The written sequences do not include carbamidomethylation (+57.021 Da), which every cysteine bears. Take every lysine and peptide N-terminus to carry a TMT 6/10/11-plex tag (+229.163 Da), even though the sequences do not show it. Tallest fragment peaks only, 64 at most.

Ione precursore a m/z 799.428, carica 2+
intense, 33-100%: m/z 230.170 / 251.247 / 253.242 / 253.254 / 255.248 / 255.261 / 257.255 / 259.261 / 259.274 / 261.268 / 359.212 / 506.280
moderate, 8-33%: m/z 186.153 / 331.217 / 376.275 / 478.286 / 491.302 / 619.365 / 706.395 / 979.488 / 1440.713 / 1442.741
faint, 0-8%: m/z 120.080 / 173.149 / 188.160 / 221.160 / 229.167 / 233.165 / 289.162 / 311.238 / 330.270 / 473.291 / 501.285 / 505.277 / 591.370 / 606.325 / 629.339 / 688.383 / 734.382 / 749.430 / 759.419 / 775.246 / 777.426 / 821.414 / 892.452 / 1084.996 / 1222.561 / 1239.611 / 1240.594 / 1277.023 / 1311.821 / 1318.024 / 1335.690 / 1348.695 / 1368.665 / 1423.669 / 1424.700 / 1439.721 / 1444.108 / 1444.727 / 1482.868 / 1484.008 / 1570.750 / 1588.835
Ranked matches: {"EFISASQDDK": "secure, 99%"}
Modified residues: only the fixed ones
Theoretical neutral mass: 1596.8401 Da
Intensity explained: 31%
Backbone bonds with an ion: 9 of 9
From protein: Ig-like domain-containing protein (MGAL_10B071554, A0A8B6EEH3)
Location: 1269-1278
Species: Mytilus galloprovincialis
Fragment annotation:
120.080: imm F
230.170: tag ion
331.217: a1
359.212: b1
376.275: y1
473.291: y2-18
478.286: a2
491.302: y2
506.280: b2
591.370: a3
606.325: y3
619.365: b3
688.383: b4-18
706.395: b4
734.382: y4
759.419: b5-18
777.426: b5
821.414: y5
892.452: y6
979.488: y7
1222.561: b9

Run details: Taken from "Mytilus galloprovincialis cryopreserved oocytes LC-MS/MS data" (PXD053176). Sample source (organism): Mytilus galloprovincialis. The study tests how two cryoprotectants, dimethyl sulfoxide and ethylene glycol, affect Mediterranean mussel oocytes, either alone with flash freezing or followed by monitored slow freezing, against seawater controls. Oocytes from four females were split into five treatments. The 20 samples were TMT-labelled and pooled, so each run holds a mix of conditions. Sample conditions: material: oocytes; multiplexed conditions: seawater control, DMSO 1.5 M, ethylene glycol 1.5 M, each cryoprotectant with flash freezing or monitored slow freezing; fraction: 3. Cleaved with trypsin. The instrument was LTQ Orbitrap Elite.